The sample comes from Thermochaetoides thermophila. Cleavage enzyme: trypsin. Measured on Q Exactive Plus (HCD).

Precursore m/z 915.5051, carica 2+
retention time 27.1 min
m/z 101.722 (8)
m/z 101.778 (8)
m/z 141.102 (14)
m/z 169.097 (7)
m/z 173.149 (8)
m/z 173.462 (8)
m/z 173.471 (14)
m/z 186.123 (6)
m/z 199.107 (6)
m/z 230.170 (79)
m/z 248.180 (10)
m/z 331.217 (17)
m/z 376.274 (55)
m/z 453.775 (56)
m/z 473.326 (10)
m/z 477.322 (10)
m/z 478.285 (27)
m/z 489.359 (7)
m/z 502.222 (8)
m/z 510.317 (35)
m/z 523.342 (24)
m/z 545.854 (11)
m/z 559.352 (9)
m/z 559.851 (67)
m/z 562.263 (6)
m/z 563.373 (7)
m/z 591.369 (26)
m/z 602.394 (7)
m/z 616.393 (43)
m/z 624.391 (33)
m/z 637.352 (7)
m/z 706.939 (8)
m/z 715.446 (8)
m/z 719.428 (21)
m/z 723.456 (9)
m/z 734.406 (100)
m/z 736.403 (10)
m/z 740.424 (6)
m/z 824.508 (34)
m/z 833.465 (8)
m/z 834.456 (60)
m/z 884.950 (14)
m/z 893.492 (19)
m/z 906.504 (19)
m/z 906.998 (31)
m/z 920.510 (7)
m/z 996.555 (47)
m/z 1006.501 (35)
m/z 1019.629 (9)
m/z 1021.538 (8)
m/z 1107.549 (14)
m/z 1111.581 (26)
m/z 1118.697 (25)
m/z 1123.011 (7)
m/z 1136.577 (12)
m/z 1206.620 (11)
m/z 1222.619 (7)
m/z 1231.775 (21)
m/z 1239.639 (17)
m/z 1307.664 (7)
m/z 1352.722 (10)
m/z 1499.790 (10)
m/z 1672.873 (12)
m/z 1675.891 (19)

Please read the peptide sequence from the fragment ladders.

Given a precursor m/z of 915.5051 and a charge of 2+, the neutral mass equals 1828.996 Da.

y ions, from the C-terminus, starting at water plus a proton (19.018):
y1 376.274: +357.256 = K(+229.16)
y2 523.342: +147.068 = F
y3 624.391: +101.049 = T
y4 723.456: +99.065 = V
y5 824.508: +101.052 = T
y7 996.555: +172.047 = a gap (could be D + G, in either order)
y8 1111.581: +115.026 = D
y9 1239.639: +128.058 = Q
y10 1352.722: +113.083 = L/I
y11 1499.790: +147.068 = F
From the last y ion to the intact peptide (MH+): 330.21 = T with the terminal +229.16

Here is the b series, read from the N-terminus and starting from a proton (1.007):
b1 331.217: +330.210 = T with the terminal +229.16
b2 478.285: +147.068 = F
b3 591.369: +113.084 = L/I
b4 719.428: +128.059 = Q
b5 834.456: +115.028 = D
b7 1006.501: +172.045 = a gap (could be D + G, in either order)
b8 1107.549: +101.048 = T
b9 1206.620: +99.071 = V
b10 1307.664: +101.044 = T
MH+ less water exceeds the last b ion by 504.33, corresponding to a gap (could be F + K(+229.16), in either order)

Result: (tmt)-TFLQD<gap 172.045>TVTFK(tmt), incomplete where a mass is shown. L = Leu or Ile.

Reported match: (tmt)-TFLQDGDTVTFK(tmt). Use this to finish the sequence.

172.045 = GD (calculated 172.048)
Peptide mass: 1828.998 Da (calculated).

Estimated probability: 99%
Fragment ions:
- y1, 376.274
- y2, 523.342
- y3, 624.391
- y4, 723.456
- y5, 824.508
- y7, 996.555
- y8, 1111.581
- y9, 1239.639
- y10, 1352.722
- y11, 1499.790
- b1, 331.217
- b2, 478.285
- b3, 591.369
- b4, 719.428
- b5, 834.456
- b7, 1006.501
- b8, 1107.549
- b9, 1206.620
- b10, 1307.664
- y9-NH3, 1222.619
- a3, 563.373
- parent-H2O^2, 906.504
- parent-NH3^2, 906.998
- cleaved tag, 230.170